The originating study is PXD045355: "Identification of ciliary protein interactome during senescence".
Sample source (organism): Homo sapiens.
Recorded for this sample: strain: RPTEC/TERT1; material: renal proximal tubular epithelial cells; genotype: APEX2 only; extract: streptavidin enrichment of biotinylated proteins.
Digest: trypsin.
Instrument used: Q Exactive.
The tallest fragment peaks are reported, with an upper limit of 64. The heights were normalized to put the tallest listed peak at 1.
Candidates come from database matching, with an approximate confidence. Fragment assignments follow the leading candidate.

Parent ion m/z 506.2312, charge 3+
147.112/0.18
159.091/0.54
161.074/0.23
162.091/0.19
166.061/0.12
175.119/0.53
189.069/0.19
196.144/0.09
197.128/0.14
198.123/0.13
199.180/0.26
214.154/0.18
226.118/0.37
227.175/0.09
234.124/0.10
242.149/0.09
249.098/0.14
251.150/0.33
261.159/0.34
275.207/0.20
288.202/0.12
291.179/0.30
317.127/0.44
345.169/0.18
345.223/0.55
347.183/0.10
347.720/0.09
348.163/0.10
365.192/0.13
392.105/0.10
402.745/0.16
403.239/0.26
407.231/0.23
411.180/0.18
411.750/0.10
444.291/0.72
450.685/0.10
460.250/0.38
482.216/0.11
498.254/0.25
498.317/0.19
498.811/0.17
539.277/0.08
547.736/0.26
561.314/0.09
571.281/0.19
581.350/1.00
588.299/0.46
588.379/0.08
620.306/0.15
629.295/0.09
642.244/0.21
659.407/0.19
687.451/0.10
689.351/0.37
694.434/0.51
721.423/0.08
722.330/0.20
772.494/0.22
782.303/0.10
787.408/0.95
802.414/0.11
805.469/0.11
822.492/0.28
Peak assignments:
159.091	W immonium
175.119	y1
251.150	b2
288.202	y2
345.223	y3
392.105	int. C(+57.02)AC(+57.02)
411.180	b3
460.250	y4
482.216	b4
571.281	y5-17
642.244	b5
689.351	y6
Peptide call: IHC(+57.02)AC(+57.02)WTQDGLR
Est. probability: 99%
Alternatives: none
Chemical formula: C63H97N21O19S2
Calculated monoisotopic mass: 1515.6711 Da
Precursor error: +0.4 ppm
Explained intensity: 24%
Protein match: WD repeat and coiled-coil-containing protein (WDCP, Q9H6R7)
Location: 159-170
Order not shown by the fragments: I1-H2, T7-Q8